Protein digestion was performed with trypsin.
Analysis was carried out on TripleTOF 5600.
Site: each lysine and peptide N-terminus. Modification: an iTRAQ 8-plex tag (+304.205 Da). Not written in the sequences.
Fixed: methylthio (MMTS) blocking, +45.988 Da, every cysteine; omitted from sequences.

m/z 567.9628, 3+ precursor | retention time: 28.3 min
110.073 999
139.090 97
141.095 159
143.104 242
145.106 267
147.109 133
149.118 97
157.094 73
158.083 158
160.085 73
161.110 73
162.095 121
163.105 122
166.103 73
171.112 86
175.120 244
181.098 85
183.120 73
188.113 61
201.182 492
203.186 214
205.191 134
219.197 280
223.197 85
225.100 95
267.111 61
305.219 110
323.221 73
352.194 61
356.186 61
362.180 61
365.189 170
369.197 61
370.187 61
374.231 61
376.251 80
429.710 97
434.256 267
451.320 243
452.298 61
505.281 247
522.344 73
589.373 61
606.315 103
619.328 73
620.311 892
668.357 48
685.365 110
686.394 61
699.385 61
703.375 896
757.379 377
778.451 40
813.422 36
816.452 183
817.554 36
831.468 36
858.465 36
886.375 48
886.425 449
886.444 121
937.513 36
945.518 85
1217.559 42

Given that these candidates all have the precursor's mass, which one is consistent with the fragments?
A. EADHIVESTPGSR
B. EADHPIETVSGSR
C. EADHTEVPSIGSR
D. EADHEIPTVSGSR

Option D: EADHEIPTVSGSR.

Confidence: 99%
Peak labels: imm H (110.073); y7 (703.375); b3 (620.311); b5 (886.425); b4 (757.379); b1 (434.256); y5 (505.281); y1 (175.120); y8 (816.452); y7-H2O (685.365); y6 (606.315); y9 (945.518); y7²⁺ (352.194); b4-H2O²⁺ (370.187); internal-HE (267.111)